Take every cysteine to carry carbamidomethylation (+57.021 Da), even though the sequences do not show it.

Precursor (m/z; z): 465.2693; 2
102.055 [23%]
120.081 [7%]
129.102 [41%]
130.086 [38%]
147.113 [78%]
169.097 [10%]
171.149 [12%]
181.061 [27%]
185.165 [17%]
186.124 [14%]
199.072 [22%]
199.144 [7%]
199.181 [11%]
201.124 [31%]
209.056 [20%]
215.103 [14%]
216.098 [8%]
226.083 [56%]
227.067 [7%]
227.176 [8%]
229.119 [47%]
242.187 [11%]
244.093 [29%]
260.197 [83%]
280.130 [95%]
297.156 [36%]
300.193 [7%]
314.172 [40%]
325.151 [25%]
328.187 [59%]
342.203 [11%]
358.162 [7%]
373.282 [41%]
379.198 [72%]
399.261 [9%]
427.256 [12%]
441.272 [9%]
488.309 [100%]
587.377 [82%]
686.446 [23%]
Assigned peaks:
* 147.113 = y1 +K
* 260.197 = y2 +L
* 373.282 = y3 +L
* 488.309 = y4 +D
* 587.377 = y5 +V
* 686.446 = y6 +V
* 244.093 = b2 +EN
* 129.102 = y1-H2O
* 130.086 = y1-NH3
* 242.187 = y2-H2O
* 226.083 = b2-H2O
* 227.067 = b2-NH3
* 325.151 = b3-H2O
* 102.055 = a1
* 216.098 = a2
* 171.149 = internal-VV-CO
* 199.144 = internal-VV
* 199.181 = internal-LL-CO
* 201.124 = internal-DL-CO
* 215.103 = internal-VD
* 227.176 = internal-LL
* 229.119 = internal-DL
* 314.172 = internal-VVD
* 328.187 = internal-VDL
* 342.203 = internal-DLL
* 427.256 = internal-VVDL
* 441.272 = internal-VDLL
Top candidate: ENVVDLLK
Certainty: 99%
Chemical formula: C41H72N10O14
Theoretical neutral mass: 928.5229 Da
Intensity explained: 73%
Cleavages seen: 6 of 7
Protein: Outer membrane protein, OMP85 family (HMPREF0397_1768, D5REY3)
Residues: 100-107
Species: Fusobacterium nucleatum
Observed mass: 928.524 Da
Order not shown by the fragments: E1-N2

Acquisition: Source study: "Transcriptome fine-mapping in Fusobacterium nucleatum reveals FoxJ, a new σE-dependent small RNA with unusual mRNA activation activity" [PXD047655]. Sampled organism(s): Fusobacterium nucleatum subsp. nucleatum ATCC 23726. Conditions of this sample: strain: ATCC 23726; material: cells; genome: NZ_CP028109.1. The protease here was trypsin. Instrument used: Orbitrap Fusion. Fragmentation used: HCD.